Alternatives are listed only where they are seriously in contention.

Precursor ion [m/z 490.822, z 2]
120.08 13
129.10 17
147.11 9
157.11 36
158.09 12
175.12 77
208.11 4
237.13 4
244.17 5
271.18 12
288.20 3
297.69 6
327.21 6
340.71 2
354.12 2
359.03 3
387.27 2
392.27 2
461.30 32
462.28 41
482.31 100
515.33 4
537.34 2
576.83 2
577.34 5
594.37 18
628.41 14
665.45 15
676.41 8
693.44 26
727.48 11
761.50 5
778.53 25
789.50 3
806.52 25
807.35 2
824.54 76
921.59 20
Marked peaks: 175.12: y(1)+; 288.20: y(2)+; 387.27: y(3)+; 515.33: y(4)+; 628.41: y(5)+; 727.48: y(6)+; 824.54: y(7)+; 594.37: b(5)+; 297.69: b(5)++; 693.44: b(6)+; 806.52: b(7)+; 157.11: y(1)-H2O+; 158.09: y(1)-NH3+; 271.18: y(2)-NH3+; 237.13: b(2)-NH3+; 577.34: b(5)-NH3+; 676.41: b(6)-NH3+; 789.50: b(7)-NH3+; 665.45: a(6)+; 778.53: a(7)+; 482.31: prec-NH3++; 537.34: int(PVLQV)
Putative peptide: RPVLQVLR
Probability: 0.99
Chemical formula: C44H81N15O10; Matched intensity: 75%; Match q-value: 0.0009; Protein: Single-stranded DNA-binding protein, mitochondrial (SSBP1, Q04837); Location: 4-11; Species: Homo sapiens; Precursor neutral mass: 979.629 Da; Stretches of unproven order: none

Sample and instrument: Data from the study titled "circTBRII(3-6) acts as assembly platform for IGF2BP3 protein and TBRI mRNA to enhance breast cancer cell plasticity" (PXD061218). Sample species: Homo sapiens. Sample details: strain: MDA-MB-231; material: cell lysate; extract: RNA pull-down with biotinylated antisense probe, on-bead tryptic digest. The digesting enzyme was trypsin. The fragmentation method was HCD, and the measurements were made on Orbitrap Exploris 480.